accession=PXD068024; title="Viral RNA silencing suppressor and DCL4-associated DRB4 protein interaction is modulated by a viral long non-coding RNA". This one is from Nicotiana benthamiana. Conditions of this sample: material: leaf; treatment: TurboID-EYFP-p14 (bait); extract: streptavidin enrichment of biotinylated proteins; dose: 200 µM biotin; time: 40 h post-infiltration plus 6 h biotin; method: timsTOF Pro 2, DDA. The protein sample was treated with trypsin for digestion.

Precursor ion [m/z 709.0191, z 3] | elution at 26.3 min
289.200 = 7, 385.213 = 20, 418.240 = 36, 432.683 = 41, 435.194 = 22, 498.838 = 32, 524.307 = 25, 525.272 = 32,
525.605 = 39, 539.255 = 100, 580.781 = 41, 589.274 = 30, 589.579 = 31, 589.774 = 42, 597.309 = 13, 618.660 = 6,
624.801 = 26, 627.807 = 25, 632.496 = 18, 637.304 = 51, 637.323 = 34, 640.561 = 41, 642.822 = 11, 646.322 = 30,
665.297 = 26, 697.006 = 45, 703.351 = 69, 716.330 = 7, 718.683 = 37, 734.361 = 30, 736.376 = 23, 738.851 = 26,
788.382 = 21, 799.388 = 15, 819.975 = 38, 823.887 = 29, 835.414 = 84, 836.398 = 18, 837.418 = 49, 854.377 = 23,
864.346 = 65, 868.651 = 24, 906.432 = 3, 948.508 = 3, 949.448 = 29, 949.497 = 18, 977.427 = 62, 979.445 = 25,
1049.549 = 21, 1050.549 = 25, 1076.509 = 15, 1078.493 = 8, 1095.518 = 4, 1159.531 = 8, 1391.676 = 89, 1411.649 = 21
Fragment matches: y6 at 734.361; y7 at 835.414; y8 at 948.508; y9 at 1049.549; y9^2 at 525.272; b3 at 435.194; b7 at 864.346; b7^2 at 432.683; b8 at 977.427; b9 at 1076.509; b10^2 at 589.274; b12 at 1391.676; y15-NH3^2 at 837.418; b10-H2O at 1159.531; b11-NH3^2 at 637.304; b14-H2O^2 at 788.382; parent-NH3^3 at 703.351; b10^2 13C at 589.774; y9 13C at 1050.549
Shortlist: {"YRDQEGDLVTITTTDELR": "probable, 90%"}
Formula: C89H145N25O35 | Precursor mass error: +0.9 ppm | Share of listed intensity explained: 44%